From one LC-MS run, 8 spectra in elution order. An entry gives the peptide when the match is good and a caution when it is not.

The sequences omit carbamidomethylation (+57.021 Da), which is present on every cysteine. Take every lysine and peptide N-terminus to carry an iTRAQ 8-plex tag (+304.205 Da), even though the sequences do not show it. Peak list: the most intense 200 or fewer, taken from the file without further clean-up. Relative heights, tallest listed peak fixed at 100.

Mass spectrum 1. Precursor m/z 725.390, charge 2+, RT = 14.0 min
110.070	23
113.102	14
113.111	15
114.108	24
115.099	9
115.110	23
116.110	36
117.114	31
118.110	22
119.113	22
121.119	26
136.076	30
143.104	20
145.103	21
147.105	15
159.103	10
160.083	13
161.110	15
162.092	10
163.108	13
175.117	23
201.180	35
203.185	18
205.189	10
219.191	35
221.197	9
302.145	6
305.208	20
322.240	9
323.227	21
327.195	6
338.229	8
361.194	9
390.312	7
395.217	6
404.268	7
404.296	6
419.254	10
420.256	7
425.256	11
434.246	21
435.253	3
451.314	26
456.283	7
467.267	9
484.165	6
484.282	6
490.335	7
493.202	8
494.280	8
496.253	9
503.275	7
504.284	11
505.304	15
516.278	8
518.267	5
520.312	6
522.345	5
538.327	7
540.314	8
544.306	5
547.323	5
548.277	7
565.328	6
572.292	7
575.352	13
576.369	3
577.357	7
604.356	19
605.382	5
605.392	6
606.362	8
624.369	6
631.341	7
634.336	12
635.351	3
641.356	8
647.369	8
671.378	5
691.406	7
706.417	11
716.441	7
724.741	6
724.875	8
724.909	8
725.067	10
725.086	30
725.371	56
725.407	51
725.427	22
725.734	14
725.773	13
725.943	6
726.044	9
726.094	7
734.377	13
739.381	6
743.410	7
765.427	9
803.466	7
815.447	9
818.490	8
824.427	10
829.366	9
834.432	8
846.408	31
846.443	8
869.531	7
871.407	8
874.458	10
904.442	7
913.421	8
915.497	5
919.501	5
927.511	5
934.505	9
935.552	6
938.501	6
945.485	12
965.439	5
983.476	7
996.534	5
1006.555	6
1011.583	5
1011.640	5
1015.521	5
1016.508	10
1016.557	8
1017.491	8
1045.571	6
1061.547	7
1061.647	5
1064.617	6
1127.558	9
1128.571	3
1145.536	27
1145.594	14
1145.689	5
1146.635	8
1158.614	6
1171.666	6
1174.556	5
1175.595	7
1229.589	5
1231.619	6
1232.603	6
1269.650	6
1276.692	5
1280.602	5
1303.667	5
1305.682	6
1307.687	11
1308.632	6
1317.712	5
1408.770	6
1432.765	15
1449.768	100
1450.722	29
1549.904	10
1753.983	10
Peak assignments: 116.110 (reporter ion); 117.114 (reporter ion); 846.408 (y7); 121.119 (reporter ion); 114.108 (reporter ion); 115.110 (reporter ion); 175.117 (y1); 119.113 (reporter ion); 118.110 (reporter ion); 434.246 (b1); 305.208 (cleaved tag); 604.356 (b3); 113.111 (reporter ion); 113.102 (reporter ion); 945.485 (y8); 504.284 (y4); 1016.508 (y9); 829.366 (y7-17); 815.447 (b5); 1146.635 (b8); 1015.521 (b7-18); 435.253 (b1 isotope); 576.369 (a3)
Interpretation: EAVPNMSLER
Confidence: 90%
Share of listed intensity explained: 21%; Observed mass: 1448.765 Da

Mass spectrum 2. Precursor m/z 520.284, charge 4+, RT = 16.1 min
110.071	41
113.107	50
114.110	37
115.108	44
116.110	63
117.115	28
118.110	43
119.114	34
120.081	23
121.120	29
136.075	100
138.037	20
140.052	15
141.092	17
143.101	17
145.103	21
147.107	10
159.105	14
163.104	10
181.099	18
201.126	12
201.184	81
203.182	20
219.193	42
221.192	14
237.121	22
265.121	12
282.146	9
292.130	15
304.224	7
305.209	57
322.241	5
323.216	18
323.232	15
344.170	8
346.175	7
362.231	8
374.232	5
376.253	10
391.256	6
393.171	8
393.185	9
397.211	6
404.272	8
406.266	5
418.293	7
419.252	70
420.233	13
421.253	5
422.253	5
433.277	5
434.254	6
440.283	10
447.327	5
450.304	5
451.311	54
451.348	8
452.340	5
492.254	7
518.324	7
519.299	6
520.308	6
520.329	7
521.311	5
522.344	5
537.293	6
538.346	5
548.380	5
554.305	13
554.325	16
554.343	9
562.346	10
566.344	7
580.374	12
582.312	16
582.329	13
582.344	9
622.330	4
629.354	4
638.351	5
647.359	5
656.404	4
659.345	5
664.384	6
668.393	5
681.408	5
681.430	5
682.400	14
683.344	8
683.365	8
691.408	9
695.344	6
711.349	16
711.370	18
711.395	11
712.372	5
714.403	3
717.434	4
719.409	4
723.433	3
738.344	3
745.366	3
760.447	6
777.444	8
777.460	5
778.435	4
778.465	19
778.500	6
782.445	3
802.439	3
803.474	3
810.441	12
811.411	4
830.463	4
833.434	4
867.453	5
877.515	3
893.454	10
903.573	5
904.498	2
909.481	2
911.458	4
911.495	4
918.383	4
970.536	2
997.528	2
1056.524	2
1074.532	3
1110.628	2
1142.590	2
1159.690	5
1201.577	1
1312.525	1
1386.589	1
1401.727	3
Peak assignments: none
Interpretation: no peptide assigned
Observed mass: 2077.107 Da

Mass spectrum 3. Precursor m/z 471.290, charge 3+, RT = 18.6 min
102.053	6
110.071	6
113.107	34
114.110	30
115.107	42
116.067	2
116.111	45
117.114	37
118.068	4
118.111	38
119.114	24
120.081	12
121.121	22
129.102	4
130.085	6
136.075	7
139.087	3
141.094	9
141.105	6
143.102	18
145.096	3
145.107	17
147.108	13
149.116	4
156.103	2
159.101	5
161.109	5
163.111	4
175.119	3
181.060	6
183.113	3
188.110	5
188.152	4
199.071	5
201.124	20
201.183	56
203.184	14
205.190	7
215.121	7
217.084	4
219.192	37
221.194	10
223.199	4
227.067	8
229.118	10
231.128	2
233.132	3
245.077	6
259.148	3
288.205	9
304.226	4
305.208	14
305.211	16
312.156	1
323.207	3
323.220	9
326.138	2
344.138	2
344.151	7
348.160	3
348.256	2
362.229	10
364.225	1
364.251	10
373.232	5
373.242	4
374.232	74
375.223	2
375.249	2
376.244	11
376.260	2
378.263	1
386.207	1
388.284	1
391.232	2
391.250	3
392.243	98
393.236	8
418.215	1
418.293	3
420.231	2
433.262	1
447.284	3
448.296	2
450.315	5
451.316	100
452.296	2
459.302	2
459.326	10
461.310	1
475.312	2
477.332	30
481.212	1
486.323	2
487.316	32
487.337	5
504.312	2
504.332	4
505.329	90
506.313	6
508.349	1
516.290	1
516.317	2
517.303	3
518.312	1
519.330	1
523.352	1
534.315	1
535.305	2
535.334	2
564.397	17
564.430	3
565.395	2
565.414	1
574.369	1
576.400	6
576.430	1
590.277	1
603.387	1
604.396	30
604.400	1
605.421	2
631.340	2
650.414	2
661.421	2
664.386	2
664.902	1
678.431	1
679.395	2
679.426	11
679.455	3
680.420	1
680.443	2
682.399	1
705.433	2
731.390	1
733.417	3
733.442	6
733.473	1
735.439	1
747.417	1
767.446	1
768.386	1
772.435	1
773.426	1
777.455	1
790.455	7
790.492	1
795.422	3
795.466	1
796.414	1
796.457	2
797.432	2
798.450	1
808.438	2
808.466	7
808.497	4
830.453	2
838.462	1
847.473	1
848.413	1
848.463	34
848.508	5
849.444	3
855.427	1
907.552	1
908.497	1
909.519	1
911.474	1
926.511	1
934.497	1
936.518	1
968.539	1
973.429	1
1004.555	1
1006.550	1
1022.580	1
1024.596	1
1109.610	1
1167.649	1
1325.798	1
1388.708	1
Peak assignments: 451.316 (y1); 392.243 (b1); 505.329 (b2); 116.111 (reporter ion); 115.107 (reporter ion); 118.111 (reporter ion); 117.114 (reporter ion); 113.107 (reporter ion); 848.463 (b5); 487.316 (b2-18); 604.396 (b3); 114.110 (reporter ion); 477.332 (a2); 119.114 (reporter ion); 121.121 (reporter ion); 201.124 (internal VE-28); 564.397 (y2); 305.211 (cleaved tag); 679.426 (y3); 229.118 (internal VE); 364.251 (a1); 227.067 (internal ED-18); 808.466 (y4); 790.455 (y4-18); 733.442 (b4); 245.077 (internal ED); 102.053 (immonium E); 576.400 (a3); 565.395 (y2 isotope); 830.453 (b5-18); 661.421 (y3-18)
Interpretation: SIVEDLK
Confidence: 85%
Could also be: SLVEDIK 5%
Share of listed intensity explained: 56%; Observed mass: 1410.848 Da

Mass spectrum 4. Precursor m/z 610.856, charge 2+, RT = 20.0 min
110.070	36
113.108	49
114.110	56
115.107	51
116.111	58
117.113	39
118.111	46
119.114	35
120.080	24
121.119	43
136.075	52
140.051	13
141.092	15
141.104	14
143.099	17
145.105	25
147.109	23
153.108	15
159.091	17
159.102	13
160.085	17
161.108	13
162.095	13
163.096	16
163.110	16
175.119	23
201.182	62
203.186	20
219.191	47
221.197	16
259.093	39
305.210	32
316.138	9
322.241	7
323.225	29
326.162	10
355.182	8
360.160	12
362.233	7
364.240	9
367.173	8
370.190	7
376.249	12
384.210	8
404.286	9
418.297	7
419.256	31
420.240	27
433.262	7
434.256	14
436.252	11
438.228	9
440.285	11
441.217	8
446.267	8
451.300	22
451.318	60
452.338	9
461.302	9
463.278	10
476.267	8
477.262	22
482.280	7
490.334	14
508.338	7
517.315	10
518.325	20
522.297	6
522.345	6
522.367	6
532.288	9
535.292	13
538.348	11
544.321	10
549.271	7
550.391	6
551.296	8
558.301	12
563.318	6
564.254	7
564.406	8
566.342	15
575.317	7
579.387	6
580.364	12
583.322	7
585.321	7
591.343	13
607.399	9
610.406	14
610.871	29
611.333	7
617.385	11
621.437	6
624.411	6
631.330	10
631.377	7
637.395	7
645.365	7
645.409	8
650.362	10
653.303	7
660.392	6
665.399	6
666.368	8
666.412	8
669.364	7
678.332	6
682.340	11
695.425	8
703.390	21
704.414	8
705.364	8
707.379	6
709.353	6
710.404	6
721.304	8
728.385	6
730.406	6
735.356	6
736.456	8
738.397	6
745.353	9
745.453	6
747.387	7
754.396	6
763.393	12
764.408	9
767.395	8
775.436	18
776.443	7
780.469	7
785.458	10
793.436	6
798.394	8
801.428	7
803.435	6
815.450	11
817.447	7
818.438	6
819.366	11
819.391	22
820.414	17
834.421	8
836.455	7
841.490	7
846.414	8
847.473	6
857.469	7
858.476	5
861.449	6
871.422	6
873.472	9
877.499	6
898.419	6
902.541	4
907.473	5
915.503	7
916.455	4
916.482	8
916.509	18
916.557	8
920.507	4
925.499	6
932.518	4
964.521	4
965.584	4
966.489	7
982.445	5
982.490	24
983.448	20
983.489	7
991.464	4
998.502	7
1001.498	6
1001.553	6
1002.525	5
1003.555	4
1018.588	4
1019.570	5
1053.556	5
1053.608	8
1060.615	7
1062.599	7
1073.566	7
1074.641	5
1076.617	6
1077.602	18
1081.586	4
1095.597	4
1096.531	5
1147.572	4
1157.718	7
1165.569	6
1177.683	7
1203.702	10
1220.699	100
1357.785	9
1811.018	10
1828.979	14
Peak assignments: 1220.699 (precursor); 116.111 (reporter ion); 114.110 (reporter ion); 115.107 (reporter ion); 113.108 (reporter ion); 118.111 (reporter ion); 121.119 (reporter ion); 117.113 (reporter ion); 119.114 (reporter ion); 419.256 (b1); 175.119 (y1); 703.390 (y6); 518.325 (b2); 775.436 (b4); 159.091 (immonium W); 490.334 (a2); 517.315 (y5); 704.414 (b3); 446.267 (y4); 776.443 (b4 isotope)
Interpretation: NVWATIGR
Confidence: 55%
Could also be: something else 45%
Observed mass: 1219.697 Da

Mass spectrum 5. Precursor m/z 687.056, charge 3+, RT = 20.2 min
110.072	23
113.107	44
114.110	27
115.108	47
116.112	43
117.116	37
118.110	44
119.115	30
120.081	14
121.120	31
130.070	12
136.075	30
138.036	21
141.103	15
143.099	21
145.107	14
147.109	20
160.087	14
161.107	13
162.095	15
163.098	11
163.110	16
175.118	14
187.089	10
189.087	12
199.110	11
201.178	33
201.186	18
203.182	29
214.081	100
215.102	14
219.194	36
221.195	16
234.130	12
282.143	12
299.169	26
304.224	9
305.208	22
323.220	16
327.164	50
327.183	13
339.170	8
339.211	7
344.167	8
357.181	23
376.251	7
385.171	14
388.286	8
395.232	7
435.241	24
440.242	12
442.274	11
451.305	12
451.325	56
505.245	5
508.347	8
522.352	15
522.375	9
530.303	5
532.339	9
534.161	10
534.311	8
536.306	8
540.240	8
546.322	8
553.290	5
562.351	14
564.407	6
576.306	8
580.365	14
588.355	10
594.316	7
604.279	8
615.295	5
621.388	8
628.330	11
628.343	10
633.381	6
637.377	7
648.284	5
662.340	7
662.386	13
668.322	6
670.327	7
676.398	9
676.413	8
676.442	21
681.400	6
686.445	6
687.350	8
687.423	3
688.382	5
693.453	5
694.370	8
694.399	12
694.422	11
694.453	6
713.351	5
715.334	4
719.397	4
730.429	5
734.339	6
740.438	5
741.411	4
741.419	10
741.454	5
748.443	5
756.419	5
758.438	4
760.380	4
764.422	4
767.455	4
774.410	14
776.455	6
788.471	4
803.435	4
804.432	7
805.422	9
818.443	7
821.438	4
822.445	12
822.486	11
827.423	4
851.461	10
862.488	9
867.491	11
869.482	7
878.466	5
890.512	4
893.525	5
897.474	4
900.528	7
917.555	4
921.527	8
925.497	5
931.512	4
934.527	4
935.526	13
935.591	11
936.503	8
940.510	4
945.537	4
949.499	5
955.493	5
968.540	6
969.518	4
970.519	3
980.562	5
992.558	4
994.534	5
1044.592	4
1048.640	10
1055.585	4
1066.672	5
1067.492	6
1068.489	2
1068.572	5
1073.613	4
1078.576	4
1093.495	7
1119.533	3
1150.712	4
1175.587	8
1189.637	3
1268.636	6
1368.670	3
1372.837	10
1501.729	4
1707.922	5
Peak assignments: 451.325 (y1); 115.108 (reporter ion); 113.107 (reporter ion); 118.110 (reporter ion); 116.112 (reporter ion); 117.116 (reporter ion); 121.120 (reporter ion); 119.115 (reporter ion); 114.110 (reporter ion); 110.072 (immonium H); 580.365 (y2); 562.351 (y2-18); 440.242 (y5^2+); 532.339 (b2); 534.311 (b7^2+); 637.377 (y3); 681.400 (precursor-17^3+); 764.422 (y11^2+); 992.558 (y6)
Interpretation: QVLVDHALQNGEK
Confidence: 30%
Could also be: something else 70%
Observed mass: 2058.146 Da

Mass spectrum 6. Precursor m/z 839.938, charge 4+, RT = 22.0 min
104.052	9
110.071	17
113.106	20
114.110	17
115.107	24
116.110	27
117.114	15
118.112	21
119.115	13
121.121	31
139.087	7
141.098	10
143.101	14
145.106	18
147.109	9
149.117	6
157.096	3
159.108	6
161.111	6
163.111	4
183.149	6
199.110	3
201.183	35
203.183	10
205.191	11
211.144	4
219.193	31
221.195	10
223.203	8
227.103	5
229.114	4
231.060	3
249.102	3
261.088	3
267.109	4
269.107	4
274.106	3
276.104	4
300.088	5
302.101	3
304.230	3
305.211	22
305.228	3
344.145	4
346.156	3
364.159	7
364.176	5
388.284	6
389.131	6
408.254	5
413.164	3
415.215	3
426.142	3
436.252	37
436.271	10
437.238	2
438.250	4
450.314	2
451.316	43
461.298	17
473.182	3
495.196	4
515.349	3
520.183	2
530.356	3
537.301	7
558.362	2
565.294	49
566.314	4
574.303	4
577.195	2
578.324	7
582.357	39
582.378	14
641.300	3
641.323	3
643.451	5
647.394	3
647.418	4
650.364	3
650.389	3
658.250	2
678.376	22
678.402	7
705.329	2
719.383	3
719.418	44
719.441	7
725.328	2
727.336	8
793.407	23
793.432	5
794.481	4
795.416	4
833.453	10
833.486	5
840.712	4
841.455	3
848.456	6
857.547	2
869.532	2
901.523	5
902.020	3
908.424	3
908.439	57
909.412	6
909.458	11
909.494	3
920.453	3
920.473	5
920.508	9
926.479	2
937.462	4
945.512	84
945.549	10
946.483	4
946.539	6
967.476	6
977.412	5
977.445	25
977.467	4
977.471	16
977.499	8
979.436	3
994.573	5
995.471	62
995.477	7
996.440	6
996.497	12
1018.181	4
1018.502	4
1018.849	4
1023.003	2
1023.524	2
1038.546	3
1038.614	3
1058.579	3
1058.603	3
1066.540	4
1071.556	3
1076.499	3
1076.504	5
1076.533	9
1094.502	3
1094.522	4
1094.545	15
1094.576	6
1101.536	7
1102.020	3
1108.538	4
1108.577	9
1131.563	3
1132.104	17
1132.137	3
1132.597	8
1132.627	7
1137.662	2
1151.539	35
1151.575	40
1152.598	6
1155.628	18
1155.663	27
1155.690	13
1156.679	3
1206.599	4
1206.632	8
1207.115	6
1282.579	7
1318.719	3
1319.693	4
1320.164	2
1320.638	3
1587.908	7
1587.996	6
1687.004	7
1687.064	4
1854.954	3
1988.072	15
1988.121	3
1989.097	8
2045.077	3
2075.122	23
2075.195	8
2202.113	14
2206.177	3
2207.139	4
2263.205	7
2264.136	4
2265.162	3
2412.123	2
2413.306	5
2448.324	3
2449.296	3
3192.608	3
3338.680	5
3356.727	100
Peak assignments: none
Interpretation: none found
Observed mass: 3355.723 Da

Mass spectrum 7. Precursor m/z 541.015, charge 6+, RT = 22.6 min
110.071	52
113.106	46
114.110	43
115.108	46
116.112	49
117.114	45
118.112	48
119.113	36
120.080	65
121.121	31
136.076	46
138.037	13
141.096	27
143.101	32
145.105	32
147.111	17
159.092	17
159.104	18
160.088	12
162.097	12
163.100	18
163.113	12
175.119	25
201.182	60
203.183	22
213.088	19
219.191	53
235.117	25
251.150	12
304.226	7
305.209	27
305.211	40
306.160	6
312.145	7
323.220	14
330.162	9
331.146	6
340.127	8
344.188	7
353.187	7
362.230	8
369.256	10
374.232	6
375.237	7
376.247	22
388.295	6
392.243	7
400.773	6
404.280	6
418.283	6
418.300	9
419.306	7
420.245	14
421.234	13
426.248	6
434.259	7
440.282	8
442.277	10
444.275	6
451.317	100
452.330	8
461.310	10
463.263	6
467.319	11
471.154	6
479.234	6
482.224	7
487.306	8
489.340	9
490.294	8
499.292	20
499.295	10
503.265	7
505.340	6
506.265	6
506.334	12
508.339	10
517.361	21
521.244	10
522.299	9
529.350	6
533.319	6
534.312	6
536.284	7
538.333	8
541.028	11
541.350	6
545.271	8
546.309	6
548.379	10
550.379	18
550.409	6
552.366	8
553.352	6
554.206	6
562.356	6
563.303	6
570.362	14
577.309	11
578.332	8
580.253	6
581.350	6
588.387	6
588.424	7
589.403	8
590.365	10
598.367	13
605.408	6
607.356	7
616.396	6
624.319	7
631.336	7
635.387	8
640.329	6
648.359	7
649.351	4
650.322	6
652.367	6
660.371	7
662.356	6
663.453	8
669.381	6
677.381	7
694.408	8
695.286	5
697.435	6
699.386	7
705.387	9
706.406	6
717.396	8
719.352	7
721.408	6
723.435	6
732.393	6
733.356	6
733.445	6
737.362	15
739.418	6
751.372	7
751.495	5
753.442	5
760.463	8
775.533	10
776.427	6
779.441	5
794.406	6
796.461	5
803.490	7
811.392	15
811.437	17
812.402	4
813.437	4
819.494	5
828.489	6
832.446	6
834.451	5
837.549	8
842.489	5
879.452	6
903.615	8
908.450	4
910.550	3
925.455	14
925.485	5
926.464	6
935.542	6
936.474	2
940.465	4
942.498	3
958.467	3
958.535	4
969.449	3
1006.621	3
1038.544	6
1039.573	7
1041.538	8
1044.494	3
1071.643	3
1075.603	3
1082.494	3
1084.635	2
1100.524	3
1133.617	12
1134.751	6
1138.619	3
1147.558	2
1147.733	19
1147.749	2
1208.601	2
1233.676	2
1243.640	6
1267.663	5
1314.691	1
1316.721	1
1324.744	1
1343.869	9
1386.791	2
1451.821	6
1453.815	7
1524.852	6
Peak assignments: none
Interpretation: unidentified
Observed mass: 3240.046 Da

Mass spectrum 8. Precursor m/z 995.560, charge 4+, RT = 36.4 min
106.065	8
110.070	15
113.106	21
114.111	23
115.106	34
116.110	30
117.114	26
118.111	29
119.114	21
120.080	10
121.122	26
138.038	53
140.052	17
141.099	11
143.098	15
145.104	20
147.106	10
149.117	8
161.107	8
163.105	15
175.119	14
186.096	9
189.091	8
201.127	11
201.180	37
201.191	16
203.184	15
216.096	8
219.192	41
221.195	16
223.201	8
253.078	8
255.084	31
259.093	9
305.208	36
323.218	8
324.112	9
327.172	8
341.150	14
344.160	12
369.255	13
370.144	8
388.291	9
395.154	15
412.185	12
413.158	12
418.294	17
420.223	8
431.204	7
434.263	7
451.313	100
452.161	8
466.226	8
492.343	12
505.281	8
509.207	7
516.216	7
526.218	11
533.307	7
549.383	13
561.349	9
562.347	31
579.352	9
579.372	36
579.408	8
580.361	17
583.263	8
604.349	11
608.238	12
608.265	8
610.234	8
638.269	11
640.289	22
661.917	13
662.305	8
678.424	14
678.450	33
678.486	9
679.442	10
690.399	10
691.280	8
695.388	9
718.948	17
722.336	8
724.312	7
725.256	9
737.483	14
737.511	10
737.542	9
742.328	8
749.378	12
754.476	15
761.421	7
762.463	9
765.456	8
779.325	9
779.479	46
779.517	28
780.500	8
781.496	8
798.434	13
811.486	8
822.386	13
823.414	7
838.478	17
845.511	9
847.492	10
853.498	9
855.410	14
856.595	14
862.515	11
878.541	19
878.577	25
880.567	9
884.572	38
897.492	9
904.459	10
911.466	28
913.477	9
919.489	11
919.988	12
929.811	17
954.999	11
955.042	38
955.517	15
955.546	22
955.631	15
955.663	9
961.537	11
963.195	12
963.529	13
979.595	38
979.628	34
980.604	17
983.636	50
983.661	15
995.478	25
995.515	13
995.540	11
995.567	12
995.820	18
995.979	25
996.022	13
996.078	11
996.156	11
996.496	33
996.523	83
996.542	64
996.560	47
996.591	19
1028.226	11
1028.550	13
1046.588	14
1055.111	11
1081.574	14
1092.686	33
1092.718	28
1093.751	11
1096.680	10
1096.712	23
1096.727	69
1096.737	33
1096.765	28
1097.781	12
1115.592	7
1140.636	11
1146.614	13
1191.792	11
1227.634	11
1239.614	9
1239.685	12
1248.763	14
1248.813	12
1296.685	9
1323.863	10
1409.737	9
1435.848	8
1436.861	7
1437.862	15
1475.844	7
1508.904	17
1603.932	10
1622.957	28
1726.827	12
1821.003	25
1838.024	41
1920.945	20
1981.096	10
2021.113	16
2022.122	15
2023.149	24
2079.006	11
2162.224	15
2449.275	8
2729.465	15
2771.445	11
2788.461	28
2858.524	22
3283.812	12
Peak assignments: none
Interpretation: unassigned
Observed mass: 3978.211 Da

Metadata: Origin (species): Arachis hypogaea. Sample conditions: run type: fraction series; material: shell; extract: high-pH reversed-phase peptide fraction; itraq channels: mixed treatment conditions. Proteins were cut into peptides with trypsin. Mass spectrometer used: TripleTOF 5600.